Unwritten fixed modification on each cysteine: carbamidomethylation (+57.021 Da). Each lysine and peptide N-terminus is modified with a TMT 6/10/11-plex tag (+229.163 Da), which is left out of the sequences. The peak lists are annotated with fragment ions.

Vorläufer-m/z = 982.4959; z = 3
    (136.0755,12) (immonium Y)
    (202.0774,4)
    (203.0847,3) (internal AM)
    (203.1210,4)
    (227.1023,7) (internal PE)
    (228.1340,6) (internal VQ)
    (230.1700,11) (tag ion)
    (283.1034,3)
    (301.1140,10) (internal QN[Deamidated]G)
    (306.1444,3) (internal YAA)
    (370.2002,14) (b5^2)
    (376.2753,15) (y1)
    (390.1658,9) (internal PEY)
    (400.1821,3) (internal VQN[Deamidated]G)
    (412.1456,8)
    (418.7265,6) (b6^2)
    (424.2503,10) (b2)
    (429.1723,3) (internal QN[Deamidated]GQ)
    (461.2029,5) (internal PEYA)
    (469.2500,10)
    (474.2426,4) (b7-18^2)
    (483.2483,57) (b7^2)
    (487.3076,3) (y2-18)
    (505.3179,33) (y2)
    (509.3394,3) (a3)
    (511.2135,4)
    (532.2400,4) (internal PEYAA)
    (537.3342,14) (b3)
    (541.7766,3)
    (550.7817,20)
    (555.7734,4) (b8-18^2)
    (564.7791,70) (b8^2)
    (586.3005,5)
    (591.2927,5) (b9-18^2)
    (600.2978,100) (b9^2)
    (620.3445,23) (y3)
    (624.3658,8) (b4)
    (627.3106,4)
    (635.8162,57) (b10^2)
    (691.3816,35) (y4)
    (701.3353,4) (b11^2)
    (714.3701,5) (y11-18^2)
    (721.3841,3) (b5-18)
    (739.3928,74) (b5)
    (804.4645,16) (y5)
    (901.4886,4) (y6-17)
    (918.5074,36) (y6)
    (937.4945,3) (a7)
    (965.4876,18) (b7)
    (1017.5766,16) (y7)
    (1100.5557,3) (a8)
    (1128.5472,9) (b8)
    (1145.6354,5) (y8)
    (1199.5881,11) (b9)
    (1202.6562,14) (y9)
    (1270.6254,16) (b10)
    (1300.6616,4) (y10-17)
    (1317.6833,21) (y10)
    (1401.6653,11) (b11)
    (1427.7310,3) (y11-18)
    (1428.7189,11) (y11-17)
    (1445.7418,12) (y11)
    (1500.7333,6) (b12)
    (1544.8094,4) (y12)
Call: GHISDPEYAAMVQN[Deamidated]GQVNLADEK
Match confidence: 0.99
Elemental formula: C121[13C]8H203N31[15N]2O43S
Share of listed intensity explained: 93%
Neutral mass: 2944.466 Da

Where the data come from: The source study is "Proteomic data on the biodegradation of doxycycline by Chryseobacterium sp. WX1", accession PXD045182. organism=Chryseobacterium sp. P567. The sample: strain: WX1; material: cells; time: 24 h; medium: doxycycline degradation medium. Digestion enzyme: trypsin. Recorded with HCD fragmentation (instrument: Orbitrap Exploris 480).